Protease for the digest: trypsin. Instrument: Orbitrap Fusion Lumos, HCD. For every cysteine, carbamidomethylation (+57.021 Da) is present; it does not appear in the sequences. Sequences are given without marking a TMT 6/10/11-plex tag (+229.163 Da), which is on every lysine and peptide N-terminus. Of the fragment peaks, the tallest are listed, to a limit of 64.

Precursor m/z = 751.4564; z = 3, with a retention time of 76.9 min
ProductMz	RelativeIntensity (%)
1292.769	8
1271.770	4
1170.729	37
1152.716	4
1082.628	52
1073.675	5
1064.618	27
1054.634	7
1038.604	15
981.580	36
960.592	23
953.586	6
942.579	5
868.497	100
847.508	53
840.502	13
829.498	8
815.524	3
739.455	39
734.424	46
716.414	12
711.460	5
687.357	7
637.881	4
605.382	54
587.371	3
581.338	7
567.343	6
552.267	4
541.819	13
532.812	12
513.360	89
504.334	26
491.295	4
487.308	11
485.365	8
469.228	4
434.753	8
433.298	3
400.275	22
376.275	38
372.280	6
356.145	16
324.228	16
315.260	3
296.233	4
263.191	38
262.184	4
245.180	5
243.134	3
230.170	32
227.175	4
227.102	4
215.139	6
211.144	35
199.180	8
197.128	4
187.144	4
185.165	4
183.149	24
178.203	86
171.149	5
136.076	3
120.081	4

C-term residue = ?
K, that is, lysine.

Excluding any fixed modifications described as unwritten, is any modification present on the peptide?
No, nothing to report.

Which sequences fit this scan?
GLLPEELTPLILETQK - high

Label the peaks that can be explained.
- 376.275: y1
- 504.334: y2
- 605.382: y3
- 734.424: y4
- 847.508: y5
- 960.592: y6
- 1073.675: y7
- 1170.729: y8
- 1271.770: y9
- 400.275: b2
- 513.360: b3
- 739.455: b5
- 868.497: b6
- 981.580: b7
- 1082.628: b8
- 1292.769: b10
- 487.308: y2-NH3
- 587.371: y3-H2O
- 716.414: y4-H2O
- 829.498: y5-H2O
- 942.579: y6-H2O
- 1152.716: y8-H2O
- 1064.618: b8-H2O
- 372.280: a2
- 485.365: a3
- 711.460: a5
- 840.502: a6
- 953.586: a7
- 1054.634: a8
- 183.149: internal LP-CO
- 187.144: internal LT-CO
- 197.128: internal LT-H2O
- 199.180: internal LL-CO
- 211.144: internal LP
- 215.139: internal LT
- 227.102: internal PE
- 227.175: internal LL
- 243.134: internal EL
- 324.228: internal LLP
- 356.145: internal PEE
- 469.228: internal LPEE
- 230.170: intact tag

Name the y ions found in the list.
y1, y2, y3, y4, y5, y6, y7, y8 and y9.

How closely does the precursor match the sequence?
Calculated m/z: 751.4554; error: +1.3 ppm.